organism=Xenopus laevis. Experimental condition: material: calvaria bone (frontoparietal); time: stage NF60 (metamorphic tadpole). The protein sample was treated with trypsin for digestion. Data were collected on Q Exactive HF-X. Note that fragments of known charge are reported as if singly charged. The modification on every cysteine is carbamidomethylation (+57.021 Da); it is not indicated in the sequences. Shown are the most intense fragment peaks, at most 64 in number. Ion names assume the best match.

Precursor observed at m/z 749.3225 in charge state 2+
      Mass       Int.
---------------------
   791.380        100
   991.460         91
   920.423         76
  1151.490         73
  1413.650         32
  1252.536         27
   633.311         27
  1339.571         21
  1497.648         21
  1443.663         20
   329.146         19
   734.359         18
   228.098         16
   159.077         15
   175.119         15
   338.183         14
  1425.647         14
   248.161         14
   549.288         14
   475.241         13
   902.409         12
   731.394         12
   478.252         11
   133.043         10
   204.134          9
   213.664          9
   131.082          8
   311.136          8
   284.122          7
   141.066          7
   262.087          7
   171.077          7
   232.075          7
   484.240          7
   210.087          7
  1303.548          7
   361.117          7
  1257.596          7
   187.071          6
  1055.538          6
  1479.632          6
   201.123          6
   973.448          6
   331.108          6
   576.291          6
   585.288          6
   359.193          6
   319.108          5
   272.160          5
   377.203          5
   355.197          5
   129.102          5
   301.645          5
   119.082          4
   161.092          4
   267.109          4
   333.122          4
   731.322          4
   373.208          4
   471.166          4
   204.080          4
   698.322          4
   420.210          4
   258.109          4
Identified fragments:
m/z 791.38: y7+
m/z 991.46: y9+
m/z 920.42: y8+
m/z 1151.49: y10+
m/z 1252.54: y11+
m/z 633.31: y5+
m/z 1339.57: y12+
m/z 1497.65: p+
m/z 329.15: b4-H2O+
m/z 734.36: y6+
m/z 228.10: b3-H2O+
m/z 159.08: b2+
m/z 175.12: y1+
m/z 338.18: y2+
m/z 475.24: y3+
m/z 902.41: y8-H2O+
m/z 133.04: C(cam) immonium
m/z 131.08: a2+
m/z 141.07: b2-H2O+
m/z 262.09: int TC
m/z 232.08: int CA
m/z 361.12: int CAE
m/z 187.07: int EG
m/z 973.45: y9-H2O+
m/z 576.29: y4+
m/z 333.12: int TCA
m/z 204.08: int CA-CO
m/z 258.11: int AEG
Shortlist:
#1 GTSTCAEGTGTHYR | near certain, 99%
Mods: only the fixed ones
Formula: C59H92N20O24S
Mass error: -0.6 ppm
Intensity explained: 69%
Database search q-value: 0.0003
Measured neutral mass: 1496.630 Da